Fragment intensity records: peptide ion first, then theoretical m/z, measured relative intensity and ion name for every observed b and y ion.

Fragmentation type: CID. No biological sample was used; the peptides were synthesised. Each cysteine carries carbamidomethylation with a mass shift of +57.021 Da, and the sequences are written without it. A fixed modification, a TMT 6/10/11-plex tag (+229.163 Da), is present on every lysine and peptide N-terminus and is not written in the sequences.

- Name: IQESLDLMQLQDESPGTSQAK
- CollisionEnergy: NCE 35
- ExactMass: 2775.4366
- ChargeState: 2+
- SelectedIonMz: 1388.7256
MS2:
  915.498 : 100 b6
  917.525 : 97 y7
  1133.600 : 65 y9
  1287.682 : 58 b9
  1004.557 : 54 y8
  1643.851 : 47 b12
  1028.583 : 45 b7
  1159.623 : 44 b8
  1861.953 : 41 y15
  1248.627 : 32 y10
  1528.824 : 31 b11
  1772.894 : 31 b13
  1489.770 : 27 y12
  1859.926 : 22 b14
  800.472 : 16 b5
  600.355 : 14 b3
  1617.828 : 14 y13
  1748.869 : 14 y14
  687.387 : 13 b4
  471.313 : 12 b2
  575.371 : 11 y3
  1400.766 : 10 b10
  447.313 : 9 y2
  662.403 : 9 y4
  820.473 : 8 y6
  763.451 : 7 y5
  874.938 : 6 y14²⁺
  988.993 : 4 y16²⁺
  1976.980 : 3 y16
  688.846 : 2 y11²⁺
//

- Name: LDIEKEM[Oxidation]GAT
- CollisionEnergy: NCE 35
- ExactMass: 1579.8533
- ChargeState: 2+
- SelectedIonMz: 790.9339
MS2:
  731.405 : 100 b9²⁺
  458.281 : 75 b2
  593.858 : 64 b6²⁺
  1123.587 : 38 y8
  700.408 : 34 b4
  695.886 : 22 b8²⁺
  667.375 : 20 b7²⁺
  529.337 : 16 b5²⁺
  881.460 : 15 y6
  1238.614 : 15 y9
  343.254 : 14 b1
  571.365 : 10 b3
  1010.503 : 10 y7
  1057.666 : 5 b5
  1186.708 : 5 b6
  1333.744 : 1 b7
//

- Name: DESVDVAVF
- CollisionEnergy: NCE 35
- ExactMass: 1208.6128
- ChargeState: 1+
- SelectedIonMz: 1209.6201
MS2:
  1044.541 : 100 b8
  945.473 : 93 b7
  775.367 : 86 b5
  874.436 : 54 b6
  660.340 : 10 b4
  561.272 : 6 b3
  474.240 : 5 b2
  345.197 : 2 b1
//

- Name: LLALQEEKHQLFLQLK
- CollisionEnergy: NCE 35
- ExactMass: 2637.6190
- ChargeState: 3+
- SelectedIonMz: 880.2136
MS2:
  824.993 : 100 b10²⁺
  871.540 : 100 y10²⁺
  955.069 : 80 b12²⁺
  990.655 : 75 y6
  1075.641 : 73 b14²⁺
  1011.611 : 68 b13²⁺
  1148.693 : 66 y15²⁺
  760.964 : 63 b9²⁺
  376.276 : 61 y1
  807.019 : 56 y9²⁺
  1092.151 : 56 y14²⁺
  730.502 : 41 y4
  617.418 : 39 y3
  692.434 : 39 b8²⁺
  456.338 : 36 b2
  1132.183 : 36 b15²⁺
  1118.714 : 34 y7
  343.254 : 32 b1
  489.360 : 31 y2
  1026.603 : 31 b7
  1056.633 : 31 y13²⁺
  527.375 : 29 b3
  1383.861 : 29 b8
  640.460 : 25 b4
  1000.091 : 25 y12²⁺
  1255.772 : 25 y8
  897.561 : 24 b6
  768.518 : 19 b5
  628.390 : 15 y8²⁺
  936.061 : 15 y11²⁺
  559.860 : 7 y7²⁺
  439.289 : 3 y5²⁺
  1520.920 : 3 b9
  1742.073 : 2 y10
//

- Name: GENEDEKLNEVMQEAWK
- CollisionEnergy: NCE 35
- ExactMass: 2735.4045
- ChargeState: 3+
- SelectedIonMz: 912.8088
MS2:
  808.912 : 100 b10²⁺
  774.347 : 59 b5
  1052.517 : 55 b14²⁺
  1088.036 : 44 b15²⁺
  858.446 : 41 b11²⁺
  744.391 : 38 b9²⁺
  982.040 : 38 y12²⁺
  1021.534 : 36 y6
  633.392 : 33 y3
  890.493 : 30 y5
  987.996 : 27 b13²⁺
  562.355 : 23 y2
  762.435 : 23 y4
  376.276 : 20 y1
  630.827 : 20 b7²⁺
  1120.602 : 19 y7
  923.966 : 18 b12²⁺
  687.369 : 14 b8²⁺
  903.389 : 13 b6
  1161.096 : 13 y15²⁺
  1039.553 : 11 y13²⁺
  659.320 : 9 b4
  1363.688 : 9 y9
  1181.075 : 8 b16²⁺
  416.234 : 6 b2
  530.277 : 5 b3
  1249.645 : 5 y8
  1104.075 : 4 y14²⁺
  1225.617 : 4 y16²⁺
  1476.772 : 4 y10
  1260.647 : 3 b7
  1373.731 : 3 b8
  1487.774 : 3 b9
  1715.885 : 3 b11
  625.326 : 2 y8²⁺
  682.348 : 2 y9²⁺
  917.518 : 2 y11²⁺
  1616.817 : 2 b10
  738.890 : 1 y10²⁺
  1846.926 : 1 b12
//

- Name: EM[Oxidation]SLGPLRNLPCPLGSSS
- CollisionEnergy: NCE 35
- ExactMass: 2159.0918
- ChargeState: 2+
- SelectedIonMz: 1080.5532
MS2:
  547.272 : 100 y6
  804.356 : 100 y8
  912.489 : 100 b14²⁺
  1356.751 : 100 b10
  1454.742 : 100 y14
  807.421 : 67 b12²⁺
  984.516 : 67 b16²⁺
  1028.032 : 67 b17²⁺
  1397.721 : 67 y13
  699.364 : 33 y13²⁺
  706.364 : 33 b4
  763.386 : 33 b5
  901.450 : 33 y17²⁺
  941.000 : 33 b15²⁺
//

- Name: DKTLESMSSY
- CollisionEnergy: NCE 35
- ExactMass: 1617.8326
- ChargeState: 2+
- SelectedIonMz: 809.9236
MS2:
  675.871 : 100 b8²⁺
  523.318 : 93 b5²⁺
  566.834 : 88 b6²⁺
  632.355 : 88 b7²⁺
  719.387 : 85 b9²⁺
  1274.650 : 27 y9
  1045.629 : 26 b5
  345.197 : 20 b1
  916.587 : 13 b4
  702.455 : 9 b2
  1132.661 : 9 b6
  1263.702 : 8 b7
  637.829 : 5 y9²⁺
  574.218 : 3 y5
  703.260 : 3 y6
  917.392 : 3 y8
  1350.734 : 3 b8
  269.113 : 2 y2
  356.145 : 2 y3
  487.186 : 1 y4
//

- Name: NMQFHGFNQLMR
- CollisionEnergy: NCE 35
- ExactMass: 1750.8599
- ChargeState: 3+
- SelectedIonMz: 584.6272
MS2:
  865.435 : 100 y7
  750.381 : 76 b4
  603.312 : 56 b3
  501.751 : 45 y8²⁺
  444.223 : 36 b5²⁺
  472.734 : 29 b6²⁺
  808.413 : 21 y6
  723.861 : 20 b10²⁺
  661.345 : 19 y5
  667.319 : 19 b9²⁺
  546.268 : 16 b7²⁺
  475.254 : 11 b2
  1002.494 : 10 y8
  575.285 : 9 y9²⁺
  789.381 : 8 b11²⁺
  547.302 : 7 y4
  344.213 : 5 b1
  175.119 : 4 y1
  419.243 : 4 y3
  306.159 : 3 y2
  704.834 : 3 y11²⁺
  887.440 : 2 b5
  1149.562 : 1 y9
//

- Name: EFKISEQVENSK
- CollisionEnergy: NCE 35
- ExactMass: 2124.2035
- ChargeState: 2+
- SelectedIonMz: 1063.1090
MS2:
  884.006 : 100 y11²⁺
  1149.595 : 70 y8
  976.623 : 62 b4
  863.539 : 59 b3
  1548.867 : 45 b9
  577.351 : 43 y3
  1192.698 : 40 b6
  933.520 : 35 y6
  1262.679 : 32 y9
  706.393 : 27 y4
  1320.756 : 27 b7
  1419.825 : 27 b8
  463.308 : 22 y2
  805.462 : 22 y5
  1662.910 : 21 b10
  376.276 : 16 y1
  1767.005 : 13 y11
  810.472 : 12 y10²⁺
  875.475 : 12 b11²⁺
  1749.942 : 12 b11
  1619.937 : 11 y10
  831.959 : 10 b10²⁺
  774.937 : 8 b9²⁺
  359.213 : 7 b1
  660.882 : 7 b7²⁺
  506.281 : 6 b2
  710.416 : 3 b8²⁺
//

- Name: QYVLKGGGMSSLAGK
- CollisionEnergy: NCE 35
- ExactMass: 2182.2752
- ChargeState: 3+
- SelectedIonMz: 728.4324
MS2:
  913.534 : 100 y14²⁺
  696.907 : 69 b9²⁺
  783.939 : 62 b11²⁺
  876.000 : 55 b13²⁺
  840.481 : 51 b12²⁺
  782.468 : 49 y12²⁺
  832.003 : 48 y13²⁺
  504.334 : 47 y3
  545.855 : 39 b5²⁺
  433.297 : 35 y2
  620.361 : 35 b3
  631.387 : 35 b8²⁺
  704.450 : 35 y5
  791.482 : 32 y6
  1093.587 : 32 y10
  740.423 : 27 b10²⁺
  617.418 : 26 y4
  358.229 : 24 b1
  521.292 : 24 b2
  376.276 : 20 y1
  904.511 : 19 b14²⁺
  602.876 : 18 b7²⁺
  574.366 : 17 b6²⁺
  733.445 : 14 b4
  979.544 : 12 y8
  547.297 : 10 y10²⁺
  1036.566 : 9 y9
  922.523 : 7 y7
  1090.703 : 5 b5
  490.276 : 3 y8²⁺
  1261.767 : 2 b8
  1450.845 : 2 y11
  518.787 : 1 y9²⁺
  1147.724 : 1 b6
  1204.745 : 1 b7
  1392.807 : 1 b9
  1679.955 : 1 b12
//

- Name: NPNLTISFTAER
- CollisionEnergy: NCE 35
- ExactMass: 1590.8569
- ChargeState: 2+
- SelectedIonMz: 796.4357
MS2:
  1248.658 : 100 y11
  344.213 : 52 b1
  769.441 : 33 b5
  924.479 : 22 y8
  882.525 : 17 b6
  668.393 : 15 b4
  1417.752 : 15 b11
  823.431 : 13 y7
  555.309 : 11 b3
  710.347 : 11 y6
  1037.563 : 11 y9
  969.557 : 9 b7
  441.266 : 7 b2
  476.246 : 7 y4
  1116.625 : 7 b8
  1217.673 : 7 b9
  623.315 : 4 y5
  1151.605 : 4 y10
  624.833 : 2 y11²⁺
  1288.710 : 2 b10
//